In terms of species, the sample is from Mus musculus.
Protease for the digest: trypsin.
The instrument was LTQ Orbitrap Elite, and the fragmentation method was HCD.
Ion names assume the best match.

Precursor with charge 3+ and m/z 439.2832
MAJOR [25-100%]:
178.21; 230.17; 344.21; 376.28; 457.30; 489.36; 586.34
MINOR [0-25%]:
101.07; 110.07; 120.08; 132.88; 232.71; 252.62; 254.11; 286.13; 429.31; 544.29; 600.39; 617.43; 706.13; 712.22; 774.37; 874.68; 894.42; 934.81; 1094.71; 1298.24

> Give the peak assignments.
586.34 -> b3, 376.28 -> y1, 457.30 -> b2, 489.36 -> y2, 344.21 -> b1, 230.17 -> whole tag, 429.31 -> a2, 600.39 -> y3-NH3, 101.07 -> imm Q

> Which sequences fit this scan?
[TMT6plex]-NLELQLK[TMT6plex] (99%)